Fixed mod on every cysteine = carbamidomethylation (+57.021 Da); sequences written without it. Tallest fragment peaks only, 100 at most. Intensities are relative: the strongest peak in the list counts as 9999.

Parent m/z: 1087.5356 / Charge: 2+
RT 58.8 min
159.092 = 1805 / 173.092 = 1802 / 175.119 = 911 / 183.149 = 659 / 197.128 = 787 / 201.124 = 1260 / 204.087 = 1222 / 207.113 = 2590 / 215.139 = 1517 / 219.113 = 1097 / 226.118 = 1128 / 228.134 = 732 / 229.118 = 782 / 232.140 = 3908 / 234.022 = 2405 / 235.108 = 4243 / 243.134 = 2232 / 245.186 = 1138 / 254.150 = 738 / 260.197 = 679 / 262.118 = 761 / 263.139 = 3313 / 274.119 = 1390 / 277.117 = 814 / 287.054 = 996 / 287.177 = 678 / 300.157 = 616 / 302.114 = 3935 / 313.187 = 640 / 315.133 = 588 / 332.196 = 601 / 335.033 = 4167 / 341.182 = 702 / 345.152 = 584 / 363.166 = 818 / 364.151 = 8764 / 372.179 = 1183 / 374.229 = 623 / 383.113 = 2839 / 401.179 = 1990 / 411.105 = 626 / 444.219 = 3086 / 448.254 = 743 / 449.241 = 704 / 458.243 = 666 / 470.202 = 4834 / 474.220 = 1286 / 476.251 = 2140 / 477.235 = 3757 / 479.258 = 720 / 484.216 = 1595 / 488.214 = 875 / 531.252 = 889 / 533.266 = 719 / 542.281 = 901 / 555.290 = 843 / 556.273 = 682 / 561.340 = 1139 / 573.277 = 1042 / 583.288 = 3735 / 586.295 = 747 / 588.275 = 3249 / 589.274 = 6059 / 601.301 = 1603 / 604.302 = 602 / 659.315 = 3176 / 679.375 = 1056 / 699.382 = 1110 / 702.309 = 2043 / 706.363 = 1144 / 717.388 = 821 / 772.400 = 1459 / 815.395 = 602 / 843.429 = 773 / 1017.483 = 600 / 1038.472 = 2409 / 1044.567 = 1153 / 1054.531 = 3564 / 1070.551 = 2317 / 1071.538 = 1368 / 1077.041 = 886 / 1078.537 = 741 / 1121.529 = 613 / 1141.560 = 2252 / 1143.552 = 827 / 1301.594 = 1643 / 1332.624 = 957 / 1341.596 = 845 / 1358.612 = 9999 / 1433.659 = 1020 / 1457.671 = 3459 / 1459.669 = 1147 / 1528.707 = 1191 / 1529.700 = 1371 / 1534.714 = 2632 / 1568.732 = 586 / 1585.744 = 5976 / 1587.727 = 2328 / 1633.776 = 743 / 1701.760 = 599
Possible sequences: {"FALSGIGAVGCSPNALAGSPDGR": "99%"}
Chemical formula: C92H148N28O31S
Error: -0.9 ppm
Share of listed intensity explained: 33%
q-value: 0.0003
Observed mass: 2173.057 Da
Stretches of unproven order: F1-A2, S4-G5, P13-N14, P20-D21
Assignments: y1 = 175.119; b2 = 219.113; GIG internal = 228.134; y2 = 232.140; ALAG internal = 313.187; b3 = 332.196; y4 = 444.219; a5 = 448.254; b5-H2O = 458.243; b5 = 476.251; y5 = 531.252; y6 = 588.275; y7 = 659.315; b8-H2O = 699.382; b8 = 717.388; y8 = 772.400; y9 = 843.429; y11 = 1054.531; parent-H2O^2+ = 1078.537; y12 = 1141.560; y13 = 1301.594; y14-NH3 = 1341.596; y14 = 1358.612; y15 = 1457.671; y16 = 1528.707; y16 iso1 = 1529.700; y17-NH3 = 1568.732; y17 = 1585.744

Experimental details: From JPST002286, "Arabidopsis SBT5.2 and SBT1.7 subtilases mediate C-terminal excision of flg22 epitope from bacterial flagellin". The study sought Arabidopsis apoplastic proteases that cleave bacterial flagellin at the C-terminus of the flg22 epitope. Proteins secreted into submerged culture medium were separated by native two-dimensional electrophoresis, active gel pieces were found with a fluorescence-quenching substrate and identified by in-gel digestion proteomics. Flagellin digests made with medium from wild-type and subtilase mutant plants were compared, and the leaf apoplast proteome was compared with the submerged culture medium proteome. Sample conditions: organism: Arabidopsis thaliana; strain: Columbia; material: leaf apoplastic fluid; genotype: wild type; extract: Lys-C/trypsin digest. The digest was prepared with trypsin. MS2 spectra: HCD, acquired on Q Exactive.